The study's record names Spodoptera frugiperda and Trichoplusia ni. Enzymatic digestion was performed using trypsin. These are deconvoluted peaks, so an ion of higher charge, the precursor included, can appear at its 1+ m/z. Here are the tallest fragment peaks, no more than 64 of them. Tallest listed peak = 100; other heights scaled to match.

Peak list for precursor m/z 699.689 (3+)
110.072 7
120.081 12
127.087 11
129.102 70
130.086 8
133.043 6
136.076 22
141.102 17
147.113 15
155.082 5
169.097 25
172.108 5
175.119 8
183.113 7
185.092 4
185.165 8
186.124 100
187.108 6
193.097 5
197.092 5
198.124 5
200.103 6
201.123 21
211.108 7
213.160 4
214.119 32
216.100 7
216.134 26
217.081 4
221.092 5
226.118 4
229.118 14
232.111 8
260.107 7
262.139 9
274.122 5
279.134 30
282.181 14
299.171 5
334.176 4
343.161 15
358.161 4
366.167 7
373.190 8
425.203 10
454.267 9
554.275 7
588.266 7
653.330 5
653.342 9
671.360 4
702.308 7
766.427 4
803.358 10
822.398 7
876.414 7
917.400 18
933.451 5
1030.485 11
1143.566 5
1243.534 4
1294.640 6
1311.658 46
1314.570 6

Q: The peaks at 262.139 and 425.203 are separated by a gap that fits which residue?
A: The residue mass of tyrosine (Y) is 163.063, which matches the gap of 163.064.

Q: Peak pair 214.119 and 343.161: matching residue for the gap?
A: The spacing of 129.042 matches glutamate (E), whose residue mass is 129.043.

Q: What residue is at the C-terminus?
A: Lysine (K).

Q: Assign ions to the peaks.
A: 186.124: a2; 129.102: y1-H2O; 1311.658: y11; 214.119: b2; 216.134: internal SK; 169.097: internal PA; 136.076: imm. Y; 201.123: internal VE-CO; 917.400: y7; 141.102: internal PA-CO; 147.113: y1; 343.161: b3; 282.181: internal PAL; 229.118: internal VE; 1030.485: y8; 425.203: y3; 803.358: y6; 262.139: y2; 130.086: y1-NH3; 588.266: y4; 211.108: internal VE-H2O; 702.308: y5; 216.100: internal NT; 1294.640: y11-NH3; 1143.566: y9; 198.124: internal SK-H2O; 197.092: b2-NH3; 217.081: internal ES; 358.161: internal EVE

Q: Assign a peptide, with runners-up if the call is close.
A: NVEVESKPALINTNYYDK [99%]

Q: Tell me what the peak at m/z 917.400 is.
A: Identity of m/z 917.400: y7 - the last 7 residues (NTNYYDK), charge 1+.

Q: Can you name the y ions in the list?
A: y1, y2, y3, y4, y5, y6, y7, y8, y9 and y11.